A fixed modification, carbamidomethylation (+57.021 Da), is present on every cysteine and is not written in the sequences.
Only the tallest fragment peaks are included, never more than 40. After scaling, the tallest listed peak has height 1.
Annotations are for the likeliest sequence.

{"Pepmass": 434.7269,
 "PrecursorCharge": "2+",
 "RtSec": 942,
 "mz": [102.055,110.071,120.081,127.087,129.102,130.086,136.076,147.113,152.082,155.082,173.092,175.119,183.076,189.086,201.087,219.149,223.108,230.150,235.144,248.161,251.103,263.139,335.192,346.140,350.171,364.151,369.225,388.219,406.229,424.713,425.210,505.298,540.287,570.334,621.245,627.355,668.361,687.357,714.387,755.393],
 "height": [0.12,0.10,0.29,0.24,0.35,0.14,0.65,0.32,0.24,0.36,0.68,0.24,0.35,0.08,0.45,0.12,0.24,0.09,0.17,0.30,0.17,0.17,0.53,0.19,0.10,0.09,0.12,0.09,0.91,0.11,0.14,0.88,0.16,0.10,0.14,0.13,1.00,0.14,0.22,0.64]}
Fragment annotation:
147.113 y1
248.161 y2
335.192 y3
406.229 y4
505.298 y5
668.361 y6
755.393 y7
201.087 b2
364.151 b3
129.102 y1-H2O
130.086 y1-NH3
230.150 y2-H2O
388.219 y4-H2O
183.076 b2-H2O
346.140 b3-H2O
173.092 a2
189.086 internal ST
223.108 internal SY-CO
235.144 internal YV-CO
251.103 internal SY
263.139 internal YV
350.171 internal SYV
136.076 Y immonium
Call: (+42.01)-ASYVASTK - 0.90
Molecular formula: C38H61N9O14
Monoisotopic mass: 867.4338 Da
Precursor error: +6.3 ppm
Order taken from the database: none

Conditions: The sample was taken from Homo sapiens. The peptides result from digestion with trypsin. For these spectra the fragmentation method was HCD.